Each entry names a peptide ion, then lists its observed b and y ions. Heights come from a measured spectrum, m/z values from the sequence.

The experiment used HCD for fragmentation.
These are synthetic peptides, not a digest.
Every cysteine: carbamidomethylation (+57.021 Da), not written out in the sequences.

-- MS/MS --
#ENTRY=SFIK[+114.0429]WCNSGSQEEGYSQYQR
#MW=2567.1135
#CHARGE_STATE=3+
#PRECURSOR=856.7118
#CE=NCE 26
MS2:
mass=175.119;height=13 = y1
mass=235.108;height=52 = b2
mass=303.178;height=13 = y2
mass=348.192;height=13 = b3
mass=466.241;height=24 = y3
mass=590.330;height=22 = b4
mass=594.299;height=14 = y4
mass=681.331;height=64 = y5
mass=705.317;height=4 = b11^2
mass=769.838;height=6 = b12^2
mass=776.409;height=19 = b5
mass=844.395;height=27 = y6
mass=901.416;height=100 = y7
mass=936.440;height=10 = b6
mass=989.903;height=19 = y16^2
mass=1030.459;height=61 = y8
mass=1110.972;height=37 = y17^2
mass=1159.501;height=47 = y9
mass=1167.514;height=14 = y18^2
mass=1194.536;height=5 = b9
mass=1281.568;height=6 = b10
mass=1287.560;height=10 = y10
mass=1374.592;height=6 = y11
mass=1431.614;height=7 = y12

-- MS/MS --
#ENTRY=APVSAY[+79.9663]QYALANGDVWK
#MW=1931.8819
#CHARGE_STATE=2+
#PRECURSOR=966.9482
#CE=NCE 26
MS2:
mass=147.113;height=11 = y1
mass=169.097;height=37 = b2
mass=268.166;height=31 = b3
mass=333.192;height=52 = y2
mass=355.198;height=29 = b4
mass=426.235;height=11 = b5
mass=432.261;height=24 = y3
mass=604.309;height=22 = y5
mass=669.264;height=27 = b6
mass=718.352;height=46 = y6
mass=789.389;height=100 = y7
mass=797.323;height=27 = b7
mass=833.369;height=30 = y14^2
mass=902.473;height=50 = y8
mass=931.430;height=45 = y16^2
mass=960.386;height=35 = b8
mass=973.510;height=75 = y9
mass=1031.423;height=32 = b9
mass=1136.573;height=46 = y10
mass=1144.507;height=43 = b10
mass=1215.545;height=22 = b11
mass=1264.632;height=36 = y11
mass=1329.588;height=9 = b12
mass=1507.662;height=30 = y12
mass=1578.699;height=27 = y13
mass=1665.731;height=51 = y14
mass=1764.799;height=9 = y15

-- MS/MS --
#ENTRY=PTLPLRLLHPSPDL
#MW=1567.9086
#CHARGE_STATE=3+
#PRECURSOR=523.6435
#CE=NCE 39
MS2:
mass=132.102;height=18 = y1
mass=199.108;height=29 = b2
mass=247.129;height=17 = y2
mass=312.192;height=5 = b3
mass=339.719;height=3 = b6^2
mass=344.182;height=100 = y3
mass=396.261;height=7 = b7^2
mass=409.245;height=5 = b4
mass=431.214;height=10 = y4
mass=452.803;height=7 = b8^2
mass=521.332;height=23 = b9^2
mass=528.266;height=9 = y5
mass=569.858;height=2 = b10^2
mass=613.374;height=3 = b11^2
mass=629.369;height=3 = y11^2
mass=665.325;height=2 = y6
mass=678.430;height=7 = b6
mass=719.414;height=2 = b13^2
mass=736.435;height=2 = y13^2
mass=904.598;height=45 = b8
mass=1041.657;height=24 = b9
mass=1257.731;height=5 = y11

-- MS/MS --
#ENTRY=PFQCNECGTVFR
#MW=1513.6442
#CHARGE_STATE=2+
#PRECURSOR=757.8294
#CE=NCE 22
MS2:
mass=175.119;height=24 = y1
mass=245.128;height=48 = b2
mass=322.187;height=34 = y2
mass=373.187;height=60 = b3
mass=421.256;height=21 = y3
mass=522.303;height=9 = y4
mass=533.218;height=17 = b4
mass=571.740;height=3 = y9^2
mass=579.325;height=31 = y5
mass=635.769;height=100 = y10^2
mass=647.261;height=9 = b5
mass=709.303;height=49 = y11^2
mass=739.356;height=60 = y6
mass=776.303;height=22 = b6
mass=868.398;height=30 = y7
mass=936.334;height=8 = b7
mass=982.441;height=42 = y8
mass=1094.403;height=9 = b9
mass=1142.472;height=99 = y9
mass=1193.471;height=8 = b10
mass=1270.530;height=77 = y10
mass=1340.540;height=10 = b11
mass=1417.599;height=17 = y11

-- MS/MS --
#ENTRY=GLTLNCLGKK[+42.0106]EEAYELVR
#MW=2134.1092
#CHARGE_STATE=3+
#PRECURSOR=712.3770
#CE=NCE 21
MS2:
mass=171.113;height=12 = b2
mass=175.119;height=11 = y1
mass=272.160;height=21 = b3
mass=274.187;height=8 = y2
mass=340.192;height=2 = y5^2
mass=385.245;height=6 = b4
mass=387.271;height=13 = y3
mass=499.287;height=5 = b5
mass=516.314;height=22 = y4
mass=564.316;height=15 = b10^2
mass=589.806;height=6 = y9^2
mass=628.837;height=42 = b11^2
mass=653.854;height=8 = y10^2
mass=659.318;height=4 = b6
mass=679.377;height=58 = y5
mass=682.364;height=42 = y11^2
mass=693.358;height=44 = b12^2
mass=728.877;height=35 = b13^2
mass=738.906;height=25 = y12^2
mass=750.414;height=51 = y6
mass=772.402;height=6 = b7
mass=810.409;height=14 = b14^2
mass=818.922;height=36 = y13^2
mass=874.930;height=10 = b15^2
mass=875.943;height=100 = y14^2
mass=879.457;height=40 = y7
mass=931.472;height=11 = b16^2
mass=932.485;height=56 = y15^2
mass=957.519;height=7 = b9
mass=981.006;height=6 = b17^2
mass=983.009;height=71 = y16^2
mass=1008.500;height=17 = y8
mass=1127.624;height=4 = b10
mass=1178.605;height=2 = y9
mass=1256.667;height=2 = b11

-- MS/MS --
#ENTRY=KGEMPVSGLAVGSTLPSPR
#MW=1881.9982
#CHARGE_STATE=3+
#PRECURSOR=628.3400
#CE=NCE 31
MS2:
mass=175.119;height=4 = y1
mass=228.632;height=6 = y4^2
mass=272.172;height=5 = y2
mass=285.174;height=1 = y5^2
mass=315.166;height=1 = b3
mass=359.204;height=5 = y3
mass=393.694;height=3 = b8^2
mass=446.207;height=9 = b4
mass=450.236;height=11 = b9^2
mass=456.257;height=100 = y4
mass=457.259;height=22 = y9^2
mass=485.755;height=17 = b10^2
mass=535.289;height=6 = b11^2
mass=543.260;height=1 = b5
mass=563.800;height=5 = b12^2
mass=569.341;height=21 = y5
mass=642.328;height=7 = b6
mass=670.388;height=16 = y6
mass=729.360;height=3 = b7
mass=757.420;height=22 = y7
mass=786.381;height=42 = b8
mass=814.442;height=79 = y8
mass=899.466;height=32 = b9
mass=913.510;height=17 = y9
mass=970.503;height=62 = b10
mass=984.547;height=6 = y10
mass=1069.571;height=8 = b11
mass=1126.593;height=4 = b12
mass=1314.672;height=2 = b14